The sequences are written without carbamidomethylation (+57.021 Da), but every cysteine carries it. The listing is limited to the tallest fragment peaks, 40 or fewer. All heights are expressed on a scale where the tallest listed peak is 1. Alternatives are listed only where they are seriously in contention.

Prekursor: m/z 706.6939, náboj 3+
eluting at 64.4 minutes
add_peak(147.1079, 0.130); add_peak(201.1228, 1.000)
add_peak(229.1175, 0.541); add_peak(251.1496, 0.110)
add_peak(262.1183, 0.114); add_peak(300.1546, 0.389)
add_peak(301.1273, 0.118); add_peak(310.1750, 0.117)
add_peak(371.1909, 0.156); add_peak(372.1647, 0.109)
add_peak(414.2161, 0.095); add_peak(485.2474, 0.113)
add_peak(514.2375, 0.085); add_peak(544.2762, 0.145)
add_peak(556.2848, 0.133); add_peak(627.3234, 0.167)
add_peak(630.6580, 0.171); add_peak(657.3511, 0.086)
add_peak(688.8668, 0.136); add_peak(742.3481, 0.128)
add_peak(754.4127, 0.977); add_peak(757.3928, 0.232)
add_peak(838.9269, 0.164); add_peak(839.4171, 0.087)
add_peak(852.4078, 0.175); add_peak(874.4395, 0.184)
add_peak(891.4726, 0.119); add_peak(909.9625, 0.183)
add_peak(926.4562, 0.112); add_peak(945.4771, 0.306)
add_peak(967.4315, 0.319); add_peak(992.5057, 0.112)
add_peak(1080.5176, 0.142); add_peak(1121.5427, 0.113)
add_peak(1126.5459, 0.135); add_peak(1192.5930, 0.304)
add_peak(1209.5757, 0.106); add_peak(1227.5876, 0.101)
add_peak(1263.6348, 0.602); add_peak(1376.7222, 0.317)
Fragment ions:
y2 +YK 310.1750
y4 +SF 544.2762
y5 +L 657.3511
y6 +P 754.4127
y7 +H 891.4726
y8 +T 992.5057
y9 +E 1121.5427
y10 +A 1192.5930
y11 +A 1263.6348
y12 +L 1376.7222
y12(2+) 688.8668
y13(2+) +H 757.3928
y14(2+) +Y 838.9269
y15(2+) +A 874.4395
y16(2+) +A 909.9625
y17(2+) +A 945.4771
y17(3+) 630.6580
b2 +DL 229.1175
b3 +A 300.1546
b4 +A 371.1909
b7 +AYH 742.3481
b9 +LA 926.4562
b11 +AE 1126.5459
b12 +T 1227.5876
b12-H2O 1209.5757
a2 201.1228
HL internal 251.1496
YH internal 301.1273
AYH internal 372.1647
AYHL internal 485.2474
Possible sequences: {"DLAAAYHLAAETHPLSFYK": "very high"}
Molecular formula: C99H144N24O28; Theoretical neutral mass: 2117.0582 Da; Error: +0.8 ppm; Matched intensity: 84%; From protein: PWWP domain-containing protein (SMACR_04341, A0A8S9A1I4); Order taken from the database: D1-L2, S16-F17, Y18-K19

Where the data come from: Biological source: Sordaria macrospora. Recorded for this sample: strain: R19027 (wild type); genotype: wild type; genome: PRJNA391581; material: mycelium; time: 7 days; medium: BMM liquid medium; method: trypsin digestion, pH 8. Proteins were digested with trypsin.